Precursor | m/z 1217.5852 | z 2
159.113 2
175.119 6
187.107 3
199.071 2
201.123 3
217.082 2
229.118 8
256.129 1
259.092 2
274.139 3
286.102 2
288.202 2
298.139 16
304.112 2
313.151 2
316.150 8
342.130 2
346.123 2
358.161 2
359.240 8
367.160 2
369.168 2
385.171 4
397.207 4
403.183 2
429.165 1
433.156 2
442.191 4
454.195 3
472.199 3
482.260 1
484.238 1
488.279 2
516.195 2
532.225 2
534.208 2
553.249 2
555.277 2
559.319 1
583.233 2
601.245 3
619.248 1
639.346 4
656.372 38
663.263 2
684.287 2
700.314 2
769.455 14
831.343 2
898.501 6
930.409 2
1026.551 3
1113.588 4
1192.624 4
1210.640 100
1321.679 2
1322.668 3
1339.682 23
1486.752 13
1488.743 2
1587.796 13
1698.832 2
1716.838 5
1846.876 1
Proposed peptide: VESVSSEETFEPSQELPAEALR
Match confidence: very strong
Formula: C104H164N26O41 | Calculated monoisotopic mass: 2433.1547 Da | Precursor mass error: +0.5 ppm | Bonds covered: 17 of 21 | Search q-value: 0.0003 | Precursor neutral mass: 2433.156 Da | Residues the ladder does not order: V1-E2, V4-E7
Marked peaks: 1210.640 y11; 656.372 y6; 1339.682 y12; 298.139 b3-H2O; 769.455 y7; 1587.796 y14; 1486.752 y13; 316.150 b3; 229.118 b2; 359.240 y3; 175.119 y1; 898.501 y8; 1716.838 y15; 1192.624 y11-H2O; 1113.588 y10; 442.191 EPSQ internal; 639.346 y6-NH3; 397.207 b4-H2O; 1026.551 y9; 187.107 SV internal; 201.123 a2; 274.139 SVS internal; 488.279 y4; 930.409 b9-H2O; 217.082 ES internal; 346.123 SEE internal; 286.102 SSE-H2O internal; 1321.679 y12-H2O; 403.183 ESVS internal; 700.314 b7-H2O; 433.156 SSEE internal; 159.113 SV-CO internal; 555.277 PSQEL internal; 199.071 ES-H2O internal; 259.092 EE internal; 288.202 y2; 1698.832 y15-H2O; 313.151 PSQ internal; 304.112 SSE internal; 482.260 PAEAL internal; 484.238 b5-H2O; 559.319 y5; 256.129 SVS-H2O internal

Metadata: Proteins were proteolysed with trypsin. The experiment used Orbitrap Fusion Lumos as its mass spectrometer.